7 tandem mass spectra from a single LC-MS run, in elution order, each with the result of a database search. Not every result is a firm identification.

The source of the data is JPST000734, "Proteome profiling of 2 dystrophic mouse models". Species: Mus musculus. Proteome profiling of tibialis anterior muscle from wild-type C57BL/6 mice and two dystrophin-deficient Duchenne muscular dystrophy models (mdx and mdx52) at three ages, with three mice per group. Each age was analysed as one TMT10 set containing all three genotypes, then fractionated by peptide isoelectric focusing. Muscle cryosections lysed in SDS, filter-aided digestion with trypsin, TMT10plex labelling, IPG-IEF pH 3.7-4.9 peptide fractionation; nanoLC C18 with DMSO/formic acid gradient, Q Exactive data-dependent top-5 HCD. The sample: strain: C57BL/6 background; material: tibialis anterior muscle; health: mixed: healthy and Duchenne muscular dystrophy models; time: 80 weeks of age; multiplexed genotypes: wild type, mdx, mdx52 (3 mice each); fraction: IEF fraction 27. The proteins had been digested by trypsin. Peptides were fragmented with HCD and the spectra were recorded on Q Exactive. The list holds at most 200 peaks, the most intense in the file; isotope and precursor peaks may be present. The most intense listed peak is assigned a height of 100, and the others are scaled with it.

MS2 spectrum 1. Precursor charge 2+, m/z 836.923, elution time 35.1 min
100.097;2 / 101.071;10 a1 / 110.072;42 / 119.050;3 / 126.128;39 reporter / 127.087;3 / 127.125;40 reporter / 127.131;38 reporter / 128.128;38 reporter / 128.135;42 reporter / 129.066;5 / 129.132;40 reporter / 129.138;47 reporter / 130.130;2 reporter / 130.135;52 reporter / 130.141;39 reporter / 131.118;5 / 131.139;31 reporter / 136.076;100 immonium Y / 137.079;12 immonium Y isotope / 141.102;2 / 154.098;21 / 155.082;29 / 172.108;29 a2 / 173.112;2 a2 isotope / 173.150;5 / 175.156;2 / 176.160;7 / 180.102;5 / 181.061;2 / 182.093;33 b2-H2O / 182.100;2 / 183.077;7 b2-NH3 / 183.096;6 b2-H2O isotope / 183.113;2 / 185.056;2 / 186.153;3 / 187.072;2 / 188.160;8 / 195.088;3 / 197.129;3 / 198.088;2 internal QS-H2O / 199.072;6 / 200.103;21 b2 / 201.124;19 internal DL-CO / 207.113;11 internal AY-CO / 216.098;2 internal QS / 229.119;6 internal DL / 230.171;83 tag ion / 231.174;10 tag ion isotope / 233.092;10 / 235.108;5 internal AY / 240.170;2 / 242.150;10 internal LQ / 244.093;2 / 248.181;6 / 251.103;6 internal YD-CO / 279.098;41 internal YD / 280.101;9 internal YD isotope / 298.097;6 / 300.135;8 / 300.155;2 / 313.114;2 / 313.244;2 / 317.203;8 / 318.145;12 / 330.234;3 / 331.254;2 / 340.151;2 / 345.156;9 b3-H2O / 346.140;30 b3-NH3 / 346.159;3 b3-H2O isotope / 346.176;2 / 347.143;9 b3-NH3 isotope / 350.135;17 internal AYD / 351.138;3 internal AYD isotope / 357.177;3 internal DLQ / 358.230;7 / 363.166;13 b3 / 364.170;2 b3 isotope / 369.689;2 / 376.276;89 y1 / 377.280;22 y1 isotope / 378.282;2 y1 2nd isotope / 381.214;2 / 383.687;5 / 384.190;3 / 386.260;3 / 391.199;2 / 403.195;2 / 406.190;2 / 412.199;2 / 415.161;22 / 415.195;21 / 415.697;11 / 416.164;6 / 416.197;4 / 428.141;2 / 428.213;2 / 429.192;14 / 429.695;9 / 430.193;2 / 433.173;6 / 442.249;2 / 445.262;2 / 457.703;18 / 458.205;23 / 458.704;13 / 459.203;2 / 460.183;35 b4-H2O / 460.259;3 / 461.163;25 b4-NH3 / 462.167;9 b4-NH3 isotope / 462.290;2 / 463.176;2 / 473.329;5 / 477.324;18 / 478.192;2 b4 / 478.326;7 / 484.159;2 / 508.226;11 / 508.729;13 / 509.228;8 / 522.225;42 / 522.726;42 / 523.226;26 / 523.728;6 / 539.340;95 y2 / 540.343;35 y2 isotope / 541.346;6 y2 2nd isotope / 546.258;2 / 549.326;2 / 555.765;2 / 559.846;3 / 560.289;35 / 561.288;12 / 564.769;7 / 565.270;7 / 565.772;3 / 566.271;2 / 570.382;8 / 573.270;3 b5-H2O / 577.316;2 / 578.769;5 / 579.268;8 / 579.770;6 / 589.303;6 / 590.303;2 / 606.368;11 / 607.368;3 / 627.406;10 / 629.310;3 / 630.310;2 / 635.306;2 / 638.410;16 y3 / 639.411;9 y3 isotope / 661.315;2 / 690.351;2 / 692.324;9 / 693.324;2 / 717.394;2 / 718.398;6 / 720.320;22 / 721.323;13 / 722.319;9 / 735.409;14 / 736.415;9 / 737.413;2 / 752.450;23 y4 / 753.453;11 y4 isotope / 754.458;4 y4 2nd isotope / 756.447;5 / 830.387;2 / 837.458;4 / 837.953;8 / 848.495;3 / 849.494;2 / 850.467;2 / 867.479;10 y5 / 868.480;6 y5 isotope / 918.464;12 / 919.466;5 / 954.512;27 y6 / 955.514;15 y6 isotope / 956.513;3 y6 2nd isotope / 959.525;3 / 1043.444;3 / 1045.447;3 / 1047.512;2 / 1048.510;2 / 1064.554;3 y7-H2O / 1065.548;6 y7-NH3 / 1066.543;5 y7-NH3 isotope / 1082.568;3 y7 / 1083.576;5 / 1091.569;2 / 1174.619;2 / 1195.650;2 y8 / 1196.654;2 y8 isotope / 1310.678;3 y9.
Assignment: QAYDLQSDNVYK[TMT6plex] (prob. 0.99)
Calculated mass: 1671.8307 Da; Intensity explained: 61%; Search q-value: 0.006

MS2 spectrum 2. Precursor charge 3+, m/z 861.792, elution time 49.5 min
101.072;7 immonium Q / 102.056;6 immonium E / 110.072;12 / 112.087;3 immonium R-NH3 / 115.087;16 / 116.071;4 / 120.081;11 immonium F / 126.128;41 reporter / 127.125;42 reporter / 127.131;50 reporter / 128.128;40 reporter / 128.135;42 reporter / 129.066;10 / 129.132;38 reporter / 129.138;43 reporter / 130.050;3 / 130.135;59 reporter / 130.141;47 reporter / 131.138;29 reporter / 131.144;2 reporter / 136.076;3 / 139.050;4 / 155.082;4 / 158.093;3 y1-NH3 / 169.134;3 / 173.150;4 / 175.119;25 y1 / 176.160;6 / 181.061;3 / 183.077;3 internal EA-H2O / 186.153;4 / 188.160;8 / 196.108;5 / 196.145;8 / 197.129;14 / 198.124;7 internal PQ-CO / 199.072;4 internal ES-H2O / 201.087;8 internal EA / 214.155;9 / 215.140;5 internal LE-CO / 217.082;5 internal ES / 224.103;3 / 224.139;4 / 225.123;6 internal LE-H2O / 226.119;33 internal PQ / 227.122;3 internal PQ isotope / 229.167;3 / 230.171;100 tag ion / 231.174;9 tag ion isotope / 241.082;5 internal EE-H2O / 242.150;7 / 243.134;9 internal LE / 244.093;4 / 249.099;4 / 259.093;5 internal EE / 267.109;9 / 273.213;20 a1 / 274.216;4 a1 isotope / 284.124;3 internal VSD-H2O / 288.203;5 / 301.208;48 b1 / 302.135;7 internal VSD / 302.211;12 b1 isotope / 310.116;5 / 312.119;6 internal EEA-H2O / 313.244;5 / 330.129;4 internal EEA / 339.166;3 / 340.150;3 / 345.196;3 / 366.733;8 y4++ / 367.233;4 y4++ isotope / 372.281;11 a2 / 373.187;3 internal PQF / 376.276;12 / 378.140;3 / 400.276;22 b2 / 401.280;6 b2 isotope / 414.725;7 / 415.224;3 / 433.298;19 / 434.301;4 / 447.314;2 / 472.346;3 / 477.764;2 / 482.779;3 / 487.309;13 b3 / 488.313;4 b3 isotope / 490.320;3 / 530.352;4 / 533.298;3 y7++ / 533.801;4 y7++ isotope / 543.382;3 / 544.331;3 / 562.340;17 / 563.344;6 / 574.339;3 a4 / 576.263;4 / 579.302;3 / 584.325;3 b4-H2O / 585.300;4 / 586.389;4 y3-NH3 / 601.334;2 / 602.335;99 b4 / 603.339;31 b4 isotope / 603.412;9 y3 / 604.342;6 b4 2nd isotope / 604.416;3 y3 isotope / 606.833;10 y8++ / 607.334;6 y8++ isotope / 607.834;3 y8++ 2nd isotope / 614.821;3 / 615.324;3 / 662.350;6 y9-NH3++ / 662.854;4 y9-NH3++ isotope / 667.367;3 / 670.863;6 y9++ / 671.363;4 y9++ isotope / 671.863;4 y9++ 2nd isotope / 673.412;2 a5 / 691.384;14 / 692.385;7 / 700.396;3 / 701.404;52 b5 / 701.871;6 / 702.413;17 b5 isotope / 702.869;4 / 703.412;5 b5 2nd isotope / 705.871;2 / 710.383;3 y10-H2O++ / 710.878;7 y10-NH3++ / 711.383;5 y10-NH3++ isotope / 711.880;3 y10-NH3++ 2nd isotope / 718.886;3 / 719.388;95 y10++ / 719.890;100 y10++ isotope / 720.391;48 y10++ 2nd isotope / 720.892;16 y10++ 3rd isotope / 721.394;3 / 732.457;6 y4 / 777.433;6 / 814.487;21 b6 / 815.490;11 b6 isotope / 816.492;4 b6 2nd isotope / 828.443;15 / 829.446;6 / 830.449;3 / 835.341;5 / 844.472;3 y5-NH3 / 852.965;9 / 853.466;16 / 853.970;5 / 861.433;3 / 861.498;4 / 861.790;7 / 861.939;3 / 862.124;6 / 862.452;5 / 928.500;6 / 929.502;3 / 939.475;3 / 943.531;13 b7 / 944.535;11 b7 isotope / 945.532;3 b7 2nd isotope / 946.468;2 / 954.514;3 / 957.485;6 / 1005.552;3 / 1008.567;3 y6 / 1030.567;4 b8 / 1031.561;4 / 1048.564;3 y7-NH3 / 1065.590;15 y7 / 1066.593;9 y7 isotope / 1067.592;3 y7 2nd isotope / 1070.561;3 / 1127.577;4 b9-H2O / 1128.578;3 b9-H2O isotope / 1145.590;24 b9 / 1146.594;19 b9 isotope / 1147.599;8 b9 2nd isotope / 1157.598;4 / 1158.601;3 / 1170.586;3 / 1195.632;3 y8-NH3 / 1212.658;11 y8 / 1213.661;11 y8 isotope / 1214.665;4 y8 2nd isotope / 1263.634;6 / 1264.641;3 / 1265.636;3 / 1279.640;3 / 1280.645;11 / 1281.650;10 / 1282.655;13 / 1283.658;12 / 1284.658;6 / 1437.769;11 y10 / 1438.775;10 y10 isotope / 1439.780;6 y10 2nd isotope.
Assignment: [TMT6plex]-AVSDVLESDPQFGFEEAK[TMT6plex]R isolated at M+1 (prob. 0.99)
Calculated mass: 2581.3430 Da; Intensity explained: 76%; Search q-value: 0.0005

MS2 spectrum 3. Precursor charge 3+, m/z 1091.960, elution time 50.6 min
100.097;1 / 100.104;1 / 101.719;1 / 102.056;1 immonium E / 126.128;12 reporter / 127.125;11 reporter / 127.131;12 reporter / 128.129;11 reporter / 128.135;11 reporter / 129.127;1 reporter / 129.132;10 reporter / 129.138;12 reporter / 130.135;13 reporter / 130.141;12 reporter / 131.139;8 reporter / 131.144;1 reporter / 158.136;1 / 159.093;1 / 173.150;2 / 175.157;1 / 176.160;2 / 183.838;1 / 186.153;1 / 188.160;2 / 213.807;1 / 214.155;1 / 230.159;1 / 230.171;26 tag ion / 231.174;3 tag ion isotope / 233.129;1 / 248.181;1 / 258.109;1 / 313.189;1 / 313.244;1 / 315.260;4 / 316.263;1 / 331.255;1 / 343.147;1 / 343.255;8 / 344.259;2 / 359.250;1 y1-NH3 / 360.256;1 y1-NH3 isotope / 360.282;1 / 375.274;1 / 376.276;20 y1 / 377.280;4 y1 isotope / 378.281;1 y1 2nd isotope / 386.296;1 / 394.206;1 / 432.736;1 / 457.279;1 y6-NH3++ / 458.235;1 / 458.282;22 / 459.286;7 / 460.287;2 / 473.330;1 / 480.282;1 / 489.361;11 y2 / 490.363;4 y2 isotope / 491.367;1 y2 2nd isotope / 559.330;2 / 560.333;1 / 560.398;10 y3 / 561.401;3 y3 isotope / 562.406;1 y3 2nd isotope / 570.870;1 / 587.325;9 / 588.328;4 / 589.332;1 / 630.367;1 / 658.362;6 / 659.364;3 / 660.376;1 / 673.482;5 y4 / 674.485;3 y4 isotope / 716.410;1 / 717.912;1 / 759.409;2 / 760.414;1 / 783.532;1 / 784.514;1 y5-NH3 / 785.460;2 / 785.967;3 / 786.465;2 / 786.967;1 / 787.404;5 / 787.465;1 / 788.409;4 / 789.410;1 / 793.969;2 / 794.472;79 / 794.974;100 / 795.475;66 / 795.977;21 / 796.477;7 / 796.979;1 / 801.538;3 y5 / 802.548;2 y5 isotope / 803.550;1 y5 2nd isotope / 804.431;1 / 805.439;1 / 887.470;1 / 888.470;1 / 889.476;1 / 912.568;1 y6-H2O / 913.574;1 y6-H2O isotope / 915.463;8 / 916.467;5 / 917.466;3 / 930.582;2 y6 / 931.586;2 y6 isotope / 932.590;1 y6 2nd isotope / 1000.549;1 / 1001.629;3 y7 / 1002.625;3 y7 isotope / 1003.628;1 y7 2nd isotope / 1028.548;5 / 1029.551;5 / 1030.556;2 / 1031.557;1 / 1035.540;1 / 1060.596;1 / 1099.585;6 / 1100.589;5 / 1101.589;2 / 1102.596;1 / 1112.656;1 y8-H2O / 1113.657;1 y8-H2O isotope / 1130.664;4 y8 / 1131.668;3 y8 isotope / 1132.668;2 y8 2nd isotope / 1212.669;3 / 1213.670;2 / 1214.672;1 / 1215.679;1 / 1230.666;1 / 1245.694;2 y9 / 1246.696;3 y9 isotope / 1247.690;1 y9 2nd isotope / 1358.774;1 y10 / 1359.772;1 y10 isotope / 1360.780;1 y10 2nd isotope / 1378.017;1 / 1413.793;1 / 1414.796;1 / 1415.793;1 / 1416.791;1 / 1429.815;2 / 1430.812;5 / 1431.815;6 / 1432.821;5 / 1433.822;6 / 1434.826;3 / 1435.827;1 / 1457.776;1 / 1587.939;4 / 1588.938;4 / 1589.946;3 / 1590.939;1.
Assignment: [TMT6plex]-NMEQTVK[TMT6plex]DLQLRLDEAEQLALK[TMT6plex] isolated at M+1 (prob. 0.98)
Calculated mass: 3271.8418 Da; Intensity explained: 33%; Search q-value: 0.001

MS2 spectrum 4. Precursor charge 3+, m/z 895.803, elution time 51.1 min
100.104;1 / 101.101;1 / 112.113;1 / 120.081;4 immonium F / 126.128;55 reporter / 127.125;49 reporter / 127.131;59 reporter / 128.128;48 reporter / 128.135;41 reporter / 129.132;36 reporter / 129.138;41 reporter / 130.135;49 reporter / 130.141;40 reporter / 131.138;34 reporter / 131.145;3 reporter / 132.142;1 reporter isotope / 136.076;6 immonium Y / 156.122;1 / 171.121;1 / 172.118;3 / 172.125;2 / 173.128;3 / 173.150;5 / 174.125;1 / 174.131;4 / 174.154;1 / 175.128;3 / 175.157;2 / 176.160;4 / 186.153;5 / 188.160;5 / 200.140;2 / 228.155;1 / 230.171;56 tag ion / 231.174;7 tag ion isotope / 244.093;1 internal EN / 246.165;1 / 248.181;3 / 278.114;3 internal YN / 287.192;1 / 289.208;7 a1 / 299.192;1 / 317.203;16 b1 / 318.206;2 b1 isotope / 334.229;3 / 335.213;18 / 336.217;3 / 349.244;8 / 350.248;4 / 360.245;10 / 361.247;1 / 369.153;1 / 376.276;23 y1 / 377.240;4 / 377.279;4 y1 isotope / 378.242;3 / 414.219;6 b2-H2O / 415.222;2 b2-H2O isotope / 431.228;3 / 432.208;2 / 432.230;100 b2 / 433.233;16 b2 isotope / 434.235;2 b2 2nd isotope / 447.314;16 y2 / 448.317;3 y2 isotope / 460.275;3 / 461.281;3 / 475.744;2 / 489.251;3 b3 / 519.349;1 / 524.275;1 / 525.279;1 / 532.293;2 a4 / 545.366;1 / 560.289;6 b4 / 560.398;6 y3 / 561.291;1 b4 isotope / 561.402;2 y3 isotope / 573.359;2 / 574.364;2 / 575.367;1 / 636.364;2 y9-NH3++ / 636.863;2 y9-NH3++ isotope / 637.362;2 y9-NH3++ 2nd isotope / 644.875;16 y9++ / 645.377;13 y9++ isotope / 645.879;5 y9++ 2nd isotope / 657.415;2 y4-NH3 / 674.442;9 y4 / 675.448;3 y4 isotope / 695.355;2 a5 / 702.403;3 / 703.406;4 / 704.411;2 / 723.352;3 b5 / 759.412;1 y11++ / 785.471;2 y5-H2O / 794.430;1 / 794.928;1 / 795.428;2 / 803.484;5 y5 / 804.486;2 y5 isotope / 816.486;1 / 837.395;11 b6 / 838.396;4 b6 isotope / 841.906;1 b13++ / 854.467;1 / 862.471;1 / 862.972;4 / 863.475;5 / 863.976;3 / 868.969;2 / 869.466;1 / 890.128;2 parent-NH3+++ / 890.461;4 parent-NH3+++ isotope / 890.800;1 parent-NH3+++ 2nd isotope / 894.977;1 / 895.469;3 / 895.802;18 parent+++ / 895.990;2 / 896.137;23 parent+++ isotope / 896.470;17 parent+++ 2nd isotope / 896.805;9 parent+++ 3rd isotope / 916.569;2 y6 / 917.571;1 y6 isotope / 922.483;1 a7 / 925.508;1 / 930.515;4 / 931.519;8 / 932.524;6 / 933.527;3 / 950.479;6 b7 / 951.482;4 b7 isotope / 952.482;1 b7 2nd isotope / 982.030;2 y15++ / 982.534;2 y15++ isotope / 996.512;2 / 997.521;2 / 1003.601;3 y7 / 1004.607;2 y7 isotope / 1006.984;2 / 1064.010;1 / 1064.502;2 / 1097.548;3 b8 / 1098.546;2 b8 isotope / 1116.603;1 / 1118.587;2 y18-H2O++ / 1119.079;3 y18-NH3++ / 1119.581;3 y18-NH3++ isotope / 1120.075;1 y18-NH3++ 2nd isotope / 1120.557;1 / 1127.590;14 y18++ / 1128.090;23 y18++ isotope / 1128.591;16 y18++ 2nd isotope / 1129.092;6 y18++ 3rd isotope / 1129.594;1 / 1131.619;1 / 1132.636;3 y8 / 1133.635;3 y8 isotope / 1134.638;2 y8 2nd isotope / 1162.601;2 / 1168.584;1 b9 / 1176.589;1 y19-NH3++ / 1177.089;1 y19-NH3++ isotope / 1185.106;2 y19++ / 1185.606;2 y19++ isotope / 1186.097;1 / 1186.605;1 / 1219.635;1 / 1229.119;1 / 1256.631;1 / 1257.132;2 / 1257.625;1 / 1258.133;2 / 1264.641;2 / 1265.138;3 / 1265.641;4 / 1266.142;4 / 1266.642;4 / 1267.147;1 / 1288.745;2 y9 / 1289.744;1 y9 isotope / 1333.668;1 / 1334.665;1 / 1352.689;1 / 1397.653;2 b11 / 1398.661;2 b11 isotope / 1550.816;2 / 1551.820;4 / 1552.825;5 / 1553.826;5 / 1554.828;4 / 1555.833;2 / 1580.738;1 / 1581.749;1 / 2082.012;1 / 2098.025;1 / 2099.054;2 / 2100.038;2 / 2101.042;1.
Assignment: [TMT6plex]-SN[Deamidated]GAYNIFANDRESIENLAK[TMT6plex] (prob. 0.99)
Calculated mass: 2684.3812 Da; Intensity explained: 79%; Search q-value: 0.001

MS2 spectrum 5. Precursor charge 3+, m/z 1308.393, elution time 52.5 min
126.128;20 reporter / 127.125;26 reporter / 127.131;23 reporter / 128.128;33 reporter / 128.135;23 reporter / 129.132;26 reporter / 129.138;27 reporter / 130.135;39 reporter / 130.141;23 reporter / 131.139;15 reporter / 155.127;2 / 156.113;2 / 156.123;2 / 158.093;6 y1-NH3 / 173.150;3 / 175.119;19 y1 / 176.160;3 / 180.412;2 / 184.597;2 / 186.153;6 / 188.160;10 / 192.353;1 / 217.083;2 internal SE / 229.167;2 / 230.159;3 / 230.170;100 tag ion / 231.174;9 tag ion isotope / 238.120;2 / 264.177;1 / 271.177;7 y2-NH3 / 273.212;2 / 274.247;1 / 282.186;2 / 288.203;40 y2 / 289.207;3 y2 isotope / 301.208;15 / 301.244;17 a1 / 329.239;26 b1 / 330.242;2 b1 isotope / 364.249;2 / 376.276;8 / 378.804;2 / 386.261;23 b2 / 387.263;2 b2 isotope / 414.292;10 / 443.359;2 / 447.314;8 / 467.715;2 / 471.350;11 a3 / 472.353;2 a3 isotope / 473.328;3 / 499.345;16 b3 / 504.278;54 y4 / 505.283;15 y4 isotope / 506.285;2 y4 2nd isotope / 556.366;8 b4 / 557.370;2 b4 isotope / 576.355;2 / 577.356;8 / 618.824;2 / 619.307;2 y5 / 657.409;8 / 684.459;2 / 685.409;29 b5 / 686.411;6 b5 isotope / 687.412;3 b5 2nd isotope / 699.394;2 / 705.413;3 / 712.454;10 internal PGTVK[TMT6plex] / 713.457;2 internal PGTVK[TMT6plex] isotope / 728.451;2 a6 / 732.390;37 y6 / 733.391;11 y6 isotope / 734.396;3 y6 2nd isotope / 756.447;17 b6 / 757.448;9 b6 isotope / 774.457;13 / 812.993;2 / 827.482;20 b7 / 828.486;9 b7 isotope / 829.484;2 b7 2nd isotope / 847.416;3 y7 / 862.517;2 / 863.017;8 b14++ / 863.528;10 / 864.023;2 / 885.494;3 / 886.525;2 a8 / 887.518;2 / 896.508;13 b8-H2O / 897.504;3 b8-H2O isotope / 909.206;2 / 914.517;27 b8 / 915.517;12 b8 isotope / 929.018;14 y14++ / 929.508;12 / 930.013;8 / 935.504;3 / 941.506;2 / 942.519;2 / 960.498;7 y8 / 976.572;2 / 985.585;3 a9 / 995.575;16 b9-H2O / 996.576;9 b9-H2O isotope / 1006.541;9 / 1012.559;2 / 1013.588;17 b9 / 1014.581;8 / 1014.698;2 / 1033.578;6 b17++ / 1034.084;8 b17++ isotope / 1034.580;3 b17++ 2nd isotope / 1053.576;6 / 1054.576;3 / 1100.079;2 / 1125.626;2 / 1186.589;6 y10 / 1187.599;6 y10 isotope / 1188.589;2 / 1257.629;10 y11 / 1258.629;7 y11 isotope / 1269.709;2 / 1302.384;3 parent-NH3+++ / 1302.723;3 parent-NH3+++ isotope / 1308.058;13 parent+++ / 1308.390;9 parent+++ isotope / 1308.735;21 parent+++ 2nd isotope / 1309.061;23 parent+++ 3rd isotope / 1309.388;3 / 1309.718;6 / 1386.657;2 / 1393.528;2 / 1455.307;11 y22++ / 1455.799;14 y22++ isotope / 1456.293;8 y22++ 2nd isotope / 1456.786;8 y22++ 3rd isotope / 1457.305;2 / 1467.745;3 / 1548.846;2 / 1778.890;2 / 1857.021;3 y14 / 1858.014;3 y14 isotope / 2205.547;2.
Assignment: [TMT6plex]-VGLGEAASVPGTVK[TMT6plex]PEDK[TMT6plex]LEAPELDLDSELR isolated at M+1 (prob. 0.99)
Calculated mass: 3921.1555 Da; Intensity explained: 81%; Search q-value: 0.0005

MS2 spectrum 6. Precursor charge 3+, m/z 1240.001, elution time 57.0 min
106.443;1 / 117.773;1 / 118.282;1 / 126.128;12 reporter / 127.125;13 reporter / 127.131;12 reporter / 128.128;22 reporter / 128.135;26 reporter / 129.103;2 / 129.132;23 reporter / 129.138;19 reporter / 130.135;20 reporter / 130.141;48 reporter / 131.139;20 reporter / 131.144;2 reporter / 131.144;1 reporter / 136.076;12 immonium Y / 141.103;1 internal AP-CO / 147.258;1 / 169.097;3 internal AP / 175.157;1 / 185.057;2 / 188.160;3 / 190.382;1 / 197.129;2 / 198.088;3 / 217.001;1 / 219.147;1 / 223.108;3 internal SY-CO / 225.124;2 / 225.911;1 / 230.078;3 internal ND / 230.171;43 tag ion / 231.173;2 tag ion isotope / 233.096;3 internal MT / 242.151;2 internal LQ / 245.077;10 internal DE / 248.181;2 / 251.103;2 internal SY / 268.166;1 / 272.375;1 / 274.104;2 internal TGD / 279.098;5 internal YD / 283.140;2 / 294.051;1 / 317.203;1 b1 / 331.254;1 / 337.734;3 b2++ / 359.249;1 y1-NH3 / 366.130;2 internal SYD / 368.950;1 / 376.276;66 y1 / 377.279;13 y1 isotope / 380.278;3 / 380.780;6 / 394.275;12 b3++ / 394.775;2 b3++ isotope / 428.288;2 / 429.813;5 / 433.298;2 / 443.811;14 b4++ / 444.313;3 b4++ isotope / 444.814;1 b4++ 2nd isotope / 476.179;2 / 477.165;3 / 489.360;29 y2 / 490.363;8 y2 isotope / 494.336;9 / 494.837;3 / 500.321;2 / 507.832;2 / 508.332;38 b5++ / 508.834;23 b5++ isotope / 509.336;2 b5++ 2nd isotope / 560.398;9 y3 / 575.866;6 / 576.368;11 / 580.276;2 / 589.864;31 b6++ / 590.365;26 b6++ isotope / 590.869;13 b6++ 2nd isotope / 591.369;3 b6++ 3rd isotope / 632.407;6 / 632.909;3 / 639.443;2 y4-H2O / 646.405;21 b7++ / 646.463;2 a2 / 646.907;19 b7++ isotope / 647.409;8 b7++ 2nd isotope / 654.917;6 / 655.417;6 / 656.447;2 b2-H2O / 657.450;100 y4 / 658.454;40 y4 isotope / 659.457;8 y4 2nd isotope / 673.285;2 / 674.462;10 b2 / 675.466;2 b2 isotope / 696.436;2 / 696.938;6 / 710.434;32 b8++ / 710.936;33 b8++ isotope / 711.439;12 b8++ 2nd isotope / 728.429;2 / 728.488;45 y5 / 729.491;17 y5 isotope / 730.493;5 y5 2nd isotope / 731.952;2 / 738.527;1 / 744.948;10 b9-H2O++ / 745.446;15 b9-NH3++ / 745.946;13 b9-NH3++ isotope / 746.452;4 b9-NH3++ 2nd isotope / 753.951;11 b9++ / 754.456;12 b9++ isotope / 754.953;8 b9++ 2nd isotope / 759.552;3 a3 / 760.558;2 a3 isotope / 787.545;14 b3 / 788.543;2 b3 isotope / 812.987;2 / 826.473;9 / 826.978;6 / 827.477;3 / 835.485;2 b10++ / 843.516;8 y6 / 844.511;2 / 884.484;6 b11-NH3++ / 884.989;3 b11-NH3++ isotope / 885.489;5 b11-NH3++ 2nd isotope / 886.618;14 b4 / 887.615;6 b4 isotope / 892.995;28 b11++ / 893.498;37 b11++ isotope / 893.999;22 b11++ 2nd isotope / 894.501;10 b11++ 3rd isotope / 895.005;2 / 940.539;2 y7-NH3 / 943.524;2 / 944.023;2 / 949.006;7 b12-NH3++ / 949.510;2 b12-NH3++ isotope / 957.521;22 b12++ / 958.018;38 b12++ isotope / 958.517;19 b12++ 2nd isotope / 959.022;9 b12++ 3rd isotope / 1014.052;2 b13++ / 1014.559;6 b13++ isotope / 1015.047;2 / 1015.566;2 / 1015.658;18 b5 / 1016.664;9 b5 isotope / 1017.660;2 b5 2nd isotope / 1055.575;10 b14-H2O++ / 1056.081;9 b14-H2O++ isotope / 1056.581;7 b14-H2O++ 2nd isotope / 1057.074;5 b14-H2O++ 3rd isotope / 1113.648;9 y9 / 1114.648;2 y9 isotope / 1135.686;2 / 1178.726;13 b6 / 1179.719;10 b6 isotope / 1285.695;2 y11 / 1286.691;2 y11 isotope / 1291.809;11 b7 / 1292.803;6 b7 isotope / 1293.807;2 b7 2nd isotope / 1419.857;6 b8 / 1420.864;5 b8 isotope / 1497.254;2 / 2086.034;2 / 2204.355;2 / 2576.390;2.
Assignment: [TMT6plex]-SK[TMT6plex]IVEYLQSYDEITAMTGDGVNDAPALK[TMT6plex] isolated at M+2 (prob. 0.99)
Calculated mass: 3714.9635 Da; Intensity explained: 90%; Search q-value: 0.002

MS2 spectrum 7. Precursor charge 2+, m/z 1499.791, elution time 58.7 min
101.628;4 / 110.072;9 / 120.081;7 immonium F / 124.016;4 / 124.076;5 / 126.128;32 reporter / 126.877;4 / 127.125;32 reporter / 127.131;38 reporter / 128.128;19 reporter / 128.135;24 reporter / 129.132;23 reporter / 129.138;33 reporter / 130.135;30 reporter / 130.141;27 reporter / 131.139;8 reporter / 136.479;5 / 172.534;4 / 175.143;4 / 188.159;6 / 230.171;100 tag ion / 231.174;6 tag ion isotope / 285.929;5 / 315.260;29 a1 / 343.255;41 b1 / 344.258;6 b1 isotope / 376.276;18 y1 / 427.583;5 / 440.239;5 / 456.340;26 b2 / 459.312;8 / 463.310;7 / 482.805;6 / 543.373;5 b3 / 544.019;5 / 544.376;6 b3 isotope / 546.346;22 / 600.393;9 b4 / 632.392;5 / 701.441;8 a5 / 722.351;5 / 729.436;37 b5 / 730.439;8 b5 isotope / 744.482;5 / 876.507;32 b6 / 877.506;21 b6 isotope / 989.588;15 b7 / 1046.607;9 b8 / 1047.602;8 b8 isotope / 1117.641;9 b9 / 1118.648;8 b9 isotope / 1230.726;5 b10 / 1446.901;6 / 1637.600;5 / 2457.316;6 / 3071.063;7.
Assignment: [TMT6plex]-LISGEFIGALAM[Oxidation]SEPNAGSDVVSMK[TMT6plex] isolated at M+1 (prob. 0.45) or [TMT6plex]-LISGEFIGALAMSEPNAGSDVVSM[Oxidation]K[TMT6plex] isolated at M+1 (prob. 0.40)